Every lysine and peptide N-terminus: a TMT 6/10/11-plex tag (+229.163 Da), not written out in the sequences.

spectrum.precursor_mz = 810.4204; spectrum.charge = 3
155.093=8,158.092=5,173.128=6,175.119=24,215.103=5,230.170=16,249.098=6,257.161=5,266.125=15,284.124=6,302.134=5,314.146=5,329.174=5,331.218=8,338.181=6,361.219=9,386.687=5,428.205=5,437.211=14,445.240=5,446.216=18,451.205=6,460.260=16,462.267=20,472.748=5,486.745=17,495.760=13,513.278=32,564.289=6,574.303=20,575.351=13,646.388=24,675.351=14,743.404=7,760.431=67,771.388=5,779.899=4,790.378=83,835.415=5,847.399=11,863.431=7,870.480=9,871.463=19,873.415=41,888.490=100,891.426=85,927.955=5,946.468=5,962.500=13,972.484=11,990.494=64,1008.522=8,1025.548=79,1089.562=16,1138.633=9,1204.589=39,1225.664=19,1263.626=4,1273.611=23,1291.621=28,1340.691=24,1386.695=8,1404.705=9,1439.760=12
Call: TENTDTVVDSIHQNAITSVR
ID confidence: firm, 99%
Modified residues: only the fixed ones
Share of listed intensity explained: 89%
Bond coverage: 18 of 19
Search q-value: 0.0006
Organism: Drosophila melanogaster
Precursor neutral mass: 2428.239 Da
Fragment ions:
m/z 888.490: y8
m/z 891.426: b6
m/z 790.378: b5
m/z 1025.548: y9
m/z 760.431: y7
m/z 990.494: b7
m/z 873.415: b6-H2O
m/z 1204.589: b9
m/z 513.278: y9²⁺
m/z 1291.621: b10
m/z 1340.691: y12
m/z 175.119: y1
m/z 646.388: y6
m/z 1273.611: b10-H2O
m/z 574.303: b3
m/z 462.267: y4
m/z 871.463: y8-NH3
m/z 1225.664: y11
m/z 460.260: b2
m/z 1089.562: b8
m/z 230.170: whole tag
m/z 266.125: internal HQ
m/z 675.351: b4
m/z 575.351: y5
m/z 962.500: a7
m/z 1439.760: y13
m/z 972.484: b7-H2O
m/z 1138.633: y10
m/z 361.219: y3
m/z 870.480: y8-H2O
m/z 1404.705: b11
m/z 1008.522: y9-NH3
m/z 1386.695: b11-H2O
m/z 331.218: b1
m/z 743.404: y7-NH3
m/z 863.431: a6
m/z 451.205: internal HQNA
m/z 284.124: internal VDS-H2O
m/z 338.181: internal SIH
m/z 771.388: b12²⁺
m/z 314.146: internal QNA
m/z 445.240: y4-NH3
m/z 835.415: b13²⁺
m/z 215.103: internal VD
m/z 158.092: y1-NH3
m/z 257.161: y2-NH3
m/z 302.134: internal VDS
m/z 927.955: b15²⁺
m/z 1263.626: a10

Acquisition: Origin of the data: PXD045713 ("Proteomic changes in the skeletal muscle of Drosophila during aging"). Biological source: Drosophila melanogaster. Sample details: run type: fraction series; strain: w1118; material: thorax (skeletal muscle), male; mixed conditions: age 1 week and 8 weeks; fraction: 7. Enzyme used for proteolysis: trypsin. Tandem mass spectra were obtained on Orbitrap Fusion by means of HCD fragmentation.